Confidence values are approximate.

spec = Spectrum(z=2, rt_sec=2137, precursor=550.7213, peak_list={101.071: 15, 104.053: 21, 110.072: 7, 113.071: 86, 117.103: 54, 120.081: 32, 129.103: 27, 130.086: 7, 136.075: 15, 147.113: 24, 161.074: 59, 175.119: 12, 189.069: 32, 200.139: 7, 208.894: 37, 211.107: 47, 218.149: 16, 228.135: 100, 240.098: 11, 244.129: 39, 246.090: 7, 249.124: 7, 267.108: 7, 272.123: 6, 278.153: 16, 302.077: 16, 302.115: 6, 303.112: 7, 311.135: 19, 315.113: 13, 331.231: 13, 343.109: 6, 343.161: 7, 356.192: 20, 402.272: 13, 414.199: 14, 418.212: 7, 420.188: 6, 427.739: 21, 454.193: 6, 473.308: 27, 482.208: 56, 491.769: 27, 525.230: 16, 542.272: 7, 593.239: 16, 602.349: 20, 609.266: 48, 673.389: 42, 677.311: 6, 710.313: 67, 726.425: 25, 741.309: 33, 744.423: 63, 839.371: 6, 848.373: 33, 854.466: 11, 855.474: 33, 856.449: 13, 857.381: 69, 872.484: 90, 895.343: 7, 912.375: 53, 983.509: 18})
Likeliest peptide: GMGNMQGM[Oxidation]MK
ID confidence: 0.90
Alternative assignments: GMGNMQGMM[Oxidation]K (0.05)
These differ only in where the modification sits.
Modified residues: oxidation on M8
Elemental formula: C41H73N13O14S4
Mass error: -0.2 ppm
Share of listed intensity explained: 26%
Cleavages seen: 6 of 9
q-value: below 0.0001
Residues whose order the peaks leave open: G1-M2, M5-Q6, G7-M8
Fragment annotation (first sequence): 161.074 [a2] | 482.208 [y4] | 912.375 [y8] | 741.309 [y6] | 848.373 [y8-64] | 189.069 [b2] | 129.103 [y1-18] | 147.113 [y1] | 104.053 [immonium M] | 593.239 [y5-17] | 278.153 [y2] | 101.071 [immonium Q] | 130.086 [y1-17] | 895.343 [y8-17] | 246.090 [b3] | 418.212 [y4-64] | 303.112 [internal MGN] | 343.109 [b4-17] | 677.311 [y6-64]
Probably mixed in: VQQAAEAALAK, 2+, precursor 550.31. Ions: 218.149 [y2] | 228.135 [b2] | 331.231 [y3] | 356.192 [b3] | 402.272 [y4] | 473.308 [y5] | 602.349 [y6] | 673.389 [y7] | 744.423 [y8] | 872.484 [y9]

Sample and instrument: Sample details: organism: Liquorilactobacillus hordei; strain: TMW 1.1822; material: whole culture cells; treatment: none (single culture); time: 10 hour; medium: water kefir medium. Digestion was done with trypsin. Spectra from Q Exactive HF, fragmentation method HCD.